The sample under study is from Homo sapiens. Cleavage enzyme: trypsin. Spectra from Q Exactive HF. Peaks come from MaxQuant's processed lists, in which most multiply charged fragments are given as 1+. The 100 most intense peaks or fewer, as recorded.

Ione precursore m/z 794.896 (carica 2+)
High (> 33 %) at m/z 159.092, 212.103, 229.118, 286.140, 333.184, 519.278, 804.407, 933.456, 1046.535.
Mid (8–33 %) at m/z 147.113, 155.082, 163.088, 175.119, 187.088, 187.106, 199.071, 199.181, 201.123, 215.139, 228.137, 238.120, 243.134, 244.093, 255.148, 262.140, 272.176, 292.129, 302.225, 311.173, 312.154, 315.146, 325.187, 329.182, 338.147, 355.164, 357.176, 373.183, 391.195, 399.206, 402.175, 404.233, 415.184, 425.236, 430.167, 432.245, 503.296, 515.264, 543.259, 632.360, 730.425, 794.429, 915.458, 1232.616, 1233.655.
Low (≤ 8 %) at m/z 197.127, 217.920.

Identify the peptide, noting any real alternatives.
LDGAWLEGDLSVADK
Probability: 99%
Also possible: none

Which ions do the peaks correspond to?
147.113 y1, 159.092 Imm-W, 187.106 int SV, 201.123 a2, 215.139 int LE-CO, 229.118 b2, 243.134 int LE, 244.093 int DGA, 262.140 y2, 286.140 b3, 315.146 int GAW, 329.182 a4, 357.176 b4, 415.184 int LEGD, 432.245 y4, 515.264 y10-NH3++, 519.278 y5, 543.259 b5, 632.360 y6, 804.407 y8, 933.456 y9, 1046.535 y10, 1232.616 y11